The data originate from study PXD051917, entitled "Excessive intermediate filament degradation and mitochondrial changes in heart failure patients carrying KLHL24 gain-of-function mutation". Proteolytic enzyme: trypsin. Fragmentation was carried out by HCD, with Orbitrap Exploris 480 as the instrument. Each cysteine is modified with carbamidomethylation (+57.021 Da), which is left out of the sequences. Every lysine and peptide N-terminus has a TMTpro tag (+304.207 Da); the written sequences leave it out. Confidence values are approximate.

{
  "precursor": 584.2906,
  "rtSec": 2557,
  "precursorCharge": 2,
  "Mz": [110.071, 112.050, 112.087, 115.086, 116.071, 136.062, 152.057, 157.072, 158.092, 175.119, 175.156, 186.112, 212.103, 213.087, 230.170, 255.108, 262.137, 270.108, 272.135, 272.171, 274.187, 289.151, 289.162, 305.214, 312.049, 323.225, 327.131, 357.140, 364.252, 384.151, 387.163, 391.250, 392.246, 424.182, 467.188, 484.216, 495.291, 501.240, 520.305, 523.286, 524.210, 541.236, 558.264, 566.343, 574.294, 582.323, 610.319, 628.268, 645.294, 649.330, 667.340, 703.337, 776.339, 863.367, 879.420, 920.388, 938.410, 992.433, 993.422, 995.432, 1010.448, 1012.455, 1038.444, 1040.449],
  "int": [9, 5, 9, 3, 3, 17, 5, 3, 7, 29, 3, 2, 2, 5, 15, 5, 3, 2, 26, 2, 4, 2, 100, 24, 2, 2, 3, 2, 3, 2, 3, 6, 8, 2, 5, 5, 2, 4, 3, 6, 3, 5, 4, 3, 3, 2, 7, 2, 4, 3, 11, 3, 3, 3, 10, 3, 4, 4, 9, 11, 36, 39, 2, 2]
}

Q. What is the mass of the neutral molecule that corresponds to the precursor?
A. First m/z − 1.00728, then × 2: 1166.567 Da.

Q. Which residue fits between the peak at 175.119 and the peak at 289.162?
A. A difference of 114.043 is observed; it matches asparagine (N), residue mass 114.043.

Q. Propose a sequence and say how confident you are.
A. SMSGPDNR, probability 0.99

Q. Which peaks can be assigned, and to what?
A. 112.09 = imm R-NH3, 158.09 = y1-NH3, 175.12 = y1, 213.09 = internal-PD, 270.11 = internal-GPD, 272.14 = y2-NH3, 289.16 = y2, 305.21 = tag ion, 327.13 = internal-PDN, 357.14 = internal-SGPD, 364.25 = a1, 384.15 = internal-GPDN, 387.16 = y3-NH3, 392.25 = b1, 484.22 = y4-NH3, 495.29 = a2, 501.24 = y4, 523.29 = b2, 541.24 = y5-NH3, 558.26 = y5, 582.32 = a3, 610.32 = b3, 628.27 = y6-NH3, 645.29 = y6, 649.33 = b4-H2O, 667.34 = b4, 776.34 = y7, 879.42 = b6

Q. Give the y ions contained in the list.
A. y1, y2, y4, y5, y6 and y7.

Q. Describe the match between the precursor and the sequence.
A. Calculation gives m/z 584.2910, hence an error of -0.7 ppm.

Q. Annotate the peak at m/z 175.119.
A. That peak, m/z 175.119, is y1: the last residue (R), charge 1+.

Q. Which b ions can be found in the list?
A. b1, b2, b3, b4 and b6.